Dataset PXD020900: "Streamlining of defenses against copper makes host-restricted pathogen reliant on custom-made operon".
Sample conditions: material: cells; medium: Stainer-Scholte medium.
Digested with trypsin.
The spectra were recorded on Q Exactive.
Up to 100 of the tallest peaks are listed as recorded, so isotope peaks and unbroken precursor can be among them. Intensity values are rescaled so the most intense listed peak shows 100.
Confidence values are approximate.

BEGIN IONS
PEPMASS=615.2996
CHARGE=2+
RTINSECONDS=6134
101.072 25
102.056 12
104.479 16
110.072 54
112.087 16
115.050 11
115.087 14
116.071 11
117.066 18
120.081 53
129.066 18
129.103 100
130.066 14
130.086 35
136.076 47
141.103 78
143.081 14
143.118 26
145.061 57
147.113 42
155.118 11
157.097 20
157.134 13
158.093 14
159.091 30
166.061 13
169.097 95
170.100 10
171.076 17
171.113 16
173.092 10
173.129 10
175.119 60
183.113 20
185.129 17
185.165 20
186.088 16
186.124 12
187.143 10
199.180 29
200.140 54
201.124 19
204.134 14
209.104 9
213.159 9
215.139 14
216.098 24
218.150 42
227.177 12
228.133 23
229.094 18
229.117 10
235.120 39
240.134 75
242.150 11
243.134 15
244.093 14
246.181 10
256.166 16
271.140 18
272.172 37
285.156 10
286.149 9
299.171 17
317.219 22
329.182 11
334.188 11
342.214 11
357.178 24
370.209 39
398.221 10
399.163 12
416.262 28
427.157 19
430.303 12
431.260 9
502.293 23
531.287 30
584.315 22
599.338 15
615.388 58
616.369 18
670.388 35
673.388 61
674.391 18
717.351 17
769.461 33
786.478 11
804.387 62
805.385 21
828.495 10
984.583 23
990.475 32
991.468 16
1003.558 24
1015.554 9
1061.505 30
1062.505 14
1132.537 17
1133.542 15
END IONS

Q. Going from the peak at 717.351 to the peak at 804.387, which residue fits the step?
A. A difference of 87.036 is observed; it matches serine (S), residue mass 87.032.

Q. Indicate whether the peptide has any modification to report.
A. No modifications to list.

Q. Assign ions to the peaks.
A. 175.12: y1; 416.26: y3; 531.29: y4; 717.35: y6; 804.39: y7; 990.48: y8; 1061.51: y9; 1132.54: y10; 169.10: b2; 240.13: b3; 158.09: y1-NH3; 286.15: y2-NH3; 141.10: a2; 357.18: internal DIQ; 101.07: immonium Q; 112.09: immonium R-NH3; 159.09: immonium W; 170.10: b2 isotope; 805.39: y7 isotope; 1062.51: y9 isotope; 1133.54: y10 isotope

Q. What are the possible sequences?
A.
1. PAAWSADDIQR (99%)

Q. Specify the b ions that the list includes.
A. b2 and b3.

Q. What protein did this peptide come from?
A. Malate synthase G (glcB, Q7WR61), residues 585 to 595.

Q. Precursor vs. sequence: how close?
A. m/z (calc) = 615.2991; error = +0.8 ppm.